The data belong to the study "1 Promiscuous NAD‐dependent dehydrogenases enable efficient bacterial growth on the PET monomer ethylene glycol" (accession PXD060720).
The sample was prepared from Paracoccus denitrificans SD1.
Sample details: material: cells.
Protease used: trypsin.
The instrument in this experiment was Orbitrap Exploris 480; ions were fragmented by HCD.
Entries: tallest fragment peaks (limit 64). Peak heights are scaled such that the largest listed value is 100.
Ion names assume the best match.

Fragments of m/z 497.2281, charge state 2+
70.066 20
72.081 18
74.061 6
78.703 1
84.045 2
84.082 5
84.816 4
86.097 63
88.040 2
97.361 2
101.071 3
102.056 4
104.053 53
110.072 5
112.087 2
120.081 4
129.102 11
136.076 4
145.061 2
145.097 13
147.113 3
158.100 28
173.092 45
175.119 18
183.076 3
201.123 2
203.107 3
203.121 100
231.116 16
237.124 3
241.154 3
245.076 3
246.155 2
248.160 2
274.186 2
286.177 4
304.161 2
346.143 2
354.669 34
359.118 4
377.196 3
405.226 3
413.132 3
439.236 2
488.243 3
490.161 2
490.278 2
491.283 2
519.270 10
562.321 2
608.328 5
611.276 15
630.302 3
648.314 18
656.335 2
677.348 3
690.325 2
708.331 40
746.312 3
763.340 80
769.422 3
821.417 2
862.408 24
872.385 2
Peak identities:
175.12 y1 +R
274.19 y2 +V
405.23 y3 +M
519.27 y4 +N
648.31 y5 +E
763.34 y6 +D
862.41 y7 +V
231.12 b2 +MV
346.14 b3 +D
630.30 y5-H2O
746.31 y6-NH3
203.12 a2
245.08 internal DE
359.12 internal DEN
490.16 internal DENM
72.08 imm(V)
84.05 imm(E-H2O)
88.04 imm(D)
102.06 imm(E)
104.05 imm(M)
112.09 imm(R-NH3)
Leading candidate: MVDENMVR (high, 99%)
Elemental formula: C39H68N12O14S2
Precursor error: -0.3 ppm
Explained intensity: 50%
Bond coverage: 7 of 7
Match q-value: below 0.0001
Source protein: Replication protein, putative (Pden_2912, A1B652)
Residues: 177-184
Organism: Paracoccus denitrificans
Observed mass: 992.442 Da
Residues the ladder does not order: none
Looks chimeric with: TALPDGTYR (2+), giving b2 173.09, b3 286.18, y5 611.28, y6 708.33, y7 821.42